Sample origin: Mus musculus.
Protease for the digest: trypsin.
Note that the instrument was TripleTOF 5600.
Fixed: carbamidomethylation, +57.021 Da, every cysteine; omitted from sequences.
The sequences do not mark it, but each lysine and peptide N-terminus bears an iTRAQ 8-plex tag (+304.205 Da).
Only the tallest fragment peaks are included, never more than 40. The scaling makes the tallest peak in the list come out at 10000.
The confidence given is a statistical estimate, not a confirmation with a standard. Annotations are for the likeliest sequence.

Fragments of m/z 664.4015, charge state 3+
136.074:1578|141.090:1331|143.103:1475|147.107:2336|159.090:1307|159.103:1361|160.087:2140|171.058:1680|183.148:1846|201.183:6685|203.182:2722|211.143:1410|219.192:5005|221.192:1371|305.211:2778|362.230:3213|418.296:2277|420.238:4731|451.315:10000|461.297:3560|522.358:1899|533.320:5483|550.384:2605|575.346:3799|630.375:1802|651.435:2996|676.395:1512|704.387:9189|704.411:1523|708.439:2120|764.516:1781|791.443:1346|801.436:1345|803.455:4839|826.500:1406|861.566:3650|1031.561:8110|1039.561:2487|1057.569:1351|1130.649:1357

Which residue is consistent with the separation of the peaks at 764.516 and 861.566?
A residue mass of 97.053, that of proline (P), matches the observed gap of 97.050.

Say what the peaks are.
451.315	y1 +K
550.384	y2 +V
651.435	y3 +T
764.516	y4 +L
861.566	y5 +P
362.230	b1 +G
461.297	b2 +V
575.346	b3 +N
704.387	b4 +E
803.455	b5 +V
1031.561	b7 +LD
1130.649	b8 +V
676.395	a4
183.148	int. PL-CO
211.143	int. PL
305.211	cleaved tag

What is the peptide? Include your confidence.
GVNEVLDVPLTVK
Match probability: 99%

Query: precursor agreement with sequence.
Taking 664.4047 as the calculated m/z, the error equals -4.9 ppm.